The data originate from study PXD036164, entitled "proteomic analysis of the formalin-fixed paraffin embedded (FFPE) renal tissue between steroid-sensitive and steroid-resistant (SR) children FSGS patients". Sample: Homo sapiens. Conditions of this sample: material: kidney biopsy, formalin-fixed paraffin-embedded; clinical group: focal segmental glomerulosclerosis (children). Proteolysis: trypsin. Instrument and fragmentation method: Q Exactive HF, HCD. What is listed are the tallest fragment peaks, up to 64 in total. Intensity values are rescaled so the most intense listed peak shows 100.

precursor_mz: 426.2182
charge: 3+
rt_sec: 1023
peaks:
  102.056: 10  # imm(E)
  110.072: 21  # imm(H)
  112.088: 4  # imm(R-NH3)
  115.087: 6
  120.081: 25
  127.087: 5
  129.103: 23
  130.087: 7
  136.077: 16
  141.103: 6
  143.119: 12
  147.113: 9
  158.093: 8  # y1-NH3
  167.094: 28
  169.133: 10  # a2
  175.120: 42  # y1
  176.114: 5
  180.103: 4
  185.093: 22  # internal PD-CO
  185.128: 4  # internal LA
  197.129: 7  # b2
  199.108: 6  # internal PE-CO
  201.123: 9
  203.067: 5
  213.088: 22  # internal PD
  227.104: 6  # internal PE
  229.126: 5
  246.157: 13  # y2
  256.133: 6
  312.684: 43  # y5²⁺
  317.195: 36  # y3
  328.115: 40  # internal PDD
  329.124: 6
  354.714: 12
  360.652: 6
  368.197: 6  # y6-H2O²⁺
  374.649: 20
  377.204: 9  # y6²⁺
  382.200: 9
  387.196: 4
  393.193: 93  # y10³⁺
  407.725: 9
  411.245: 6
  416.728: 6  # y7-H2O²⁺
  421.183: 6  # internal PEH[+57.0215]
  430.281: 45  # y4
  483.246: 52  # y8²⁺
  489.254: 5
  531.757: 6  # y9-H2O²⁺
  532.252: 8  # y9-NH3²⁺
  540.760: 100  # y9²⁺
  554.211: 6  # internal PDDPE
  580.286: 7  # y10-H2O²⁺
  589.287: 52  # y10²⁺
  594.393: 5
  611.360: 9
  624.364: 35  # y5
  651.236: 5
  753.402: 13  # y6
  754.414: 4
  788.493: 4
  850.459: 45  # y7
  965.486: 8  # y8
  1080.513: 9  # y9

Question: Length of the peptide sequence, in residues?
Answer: The peptide is 11 residues long.

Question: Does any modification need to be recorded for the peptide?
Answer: Yes, record carbamidomethylation on H7.

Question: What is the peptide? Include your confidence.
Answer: VPDDPEH[+57.0215]LAAR [90%]